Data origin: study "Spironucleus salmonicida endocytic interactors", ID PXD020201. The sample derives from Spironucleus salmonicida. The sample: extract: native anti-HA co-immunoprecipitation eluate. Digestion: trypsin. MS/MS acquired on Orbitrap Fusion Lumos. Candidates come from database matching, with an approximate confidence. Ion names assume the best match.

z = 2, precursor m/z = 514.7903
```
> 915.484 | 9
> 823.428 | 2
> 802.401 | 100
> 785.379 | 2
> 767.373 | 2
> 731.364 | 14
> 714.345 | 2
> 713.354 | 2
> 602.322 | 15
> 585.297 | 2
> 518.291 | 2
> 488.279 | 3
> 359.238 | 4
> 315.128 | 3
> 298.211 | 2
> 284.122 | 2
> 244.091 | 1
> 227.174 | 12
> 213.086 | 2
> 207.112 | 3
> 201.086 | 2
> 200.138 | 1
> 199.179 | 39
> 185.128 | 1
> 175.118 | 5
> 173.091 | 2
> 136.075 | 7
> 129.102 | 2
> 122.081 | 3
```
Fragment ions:
- AE-CO internal, 173.09
- y1, 175.12
- IA internal, 185.13
- a2, 199.18
- AE internal, 201.09
- b2, 227.17
- EN internal, 244.09
- b3, 298.21
- AEN internal, 315.13
- y3, 359.24
- y4, 488.28
- y5-NH3, 585.30
- y5, 602.32
- y6-H2O, 713.35
- y6, 731.36
- y7-NH3, 785.38
- y7, 802.40
- y8, 915.48
Proposed peptide: LIAENEALR, 0.99
Modifications: none
Error: -0.2 ppm
Backbone bonds with an ion: 7 of 8
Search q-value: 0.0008
Source protein: Ankyrin repeat-containing protein (SS50377_16810, V6LG10)
Residues: 246-254
Neutral mass: 1027.566 Da
Order not fixed by the main ion series: A7-L8